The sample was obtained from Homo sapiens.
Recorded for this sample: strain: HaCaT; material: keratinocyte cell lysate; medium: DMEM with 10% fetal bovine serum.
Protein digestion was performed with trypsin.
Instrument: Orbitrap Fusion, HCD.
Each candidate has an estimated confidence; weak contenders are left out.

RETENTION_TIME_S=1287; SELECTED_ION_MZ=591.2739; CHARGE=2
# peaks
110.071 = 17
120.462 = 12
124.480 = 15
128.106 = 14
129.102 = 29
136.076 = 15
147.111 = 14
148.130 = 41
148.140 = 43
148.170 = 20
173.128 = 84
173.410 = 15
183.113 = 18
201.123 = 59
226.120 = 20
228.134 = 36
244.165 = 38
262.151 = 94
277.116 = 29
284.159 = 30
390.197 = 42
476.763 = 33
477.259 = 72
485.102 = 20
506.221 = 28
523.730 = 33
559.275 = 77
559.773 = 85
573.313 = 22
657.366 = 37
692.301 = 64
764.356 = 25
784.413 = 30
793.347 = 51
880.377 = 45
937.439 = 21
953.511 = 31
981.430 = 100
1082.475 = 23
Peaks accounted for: y8 = 981.430 | y2 = 262.151 | a2 = 173.128 | y5 = 692.301 | b2 = 201.123 | y6 = 793.347 | y7 = 880.377 | b3-H2O = 284.159 | y4 = 506.221 | y9 = 1082.475 | b2-H2O = 183.113
Sequence: VTTSTWEDSR
Posterior probability: 99%
Not ruled out: -
Mods: none; Chemical formula: C49H76N14O20; Monoisotopic mass: 1180.5360 Da; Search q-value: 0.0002; Protein's organism: Homo sapiens; Measured neutral mass: 1180.533 Da; Order not shown by the fragments: E7-D8, S9-R10